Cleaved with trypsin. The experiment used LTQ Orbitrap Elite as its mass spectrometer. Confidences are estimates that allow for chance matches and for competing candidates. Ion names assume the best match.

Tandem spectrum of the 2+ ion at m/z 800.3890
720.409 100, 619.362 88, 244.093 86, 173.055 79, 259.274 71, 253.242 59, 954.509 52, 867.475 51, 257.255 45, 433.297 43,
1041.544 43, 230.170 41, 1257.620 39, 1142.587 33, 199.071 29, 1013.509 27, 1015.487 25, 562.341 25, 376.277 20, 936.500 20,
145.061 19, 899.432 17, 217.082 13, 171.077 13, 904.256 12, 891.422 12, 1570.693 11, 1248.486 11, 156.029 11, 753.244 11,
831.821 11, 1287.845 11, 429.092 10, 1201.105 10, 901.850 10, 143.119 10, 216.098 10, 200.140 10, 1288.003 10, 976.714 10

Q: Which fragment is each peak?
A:
376.277 y1
433.297 y2
562.341 y3
619.362 y4
720.409 y5
867.475 y6
954.509 y7
1041.544 y8
1142.587 y9
1257.620 y10
173.055 b2
244.093 b3
936.500 y7-H2O
145.061 a2
216.098 a3
199.071 int. DT-H2O
217.082 int. DT
230.170 tag ion

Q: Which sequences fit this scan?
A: DGAVDTSSFTGEGK(+229.16) (prob. 99%)

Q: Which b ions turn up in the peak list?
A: b2 and b3.

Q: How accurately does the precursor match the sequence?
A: Calculated m/z: 800.3886; error: +0.5 ppm.

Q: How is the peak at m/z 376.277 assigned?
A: m/z 376.277 is labelled y1, which refers to the last residue (K), charge 1+.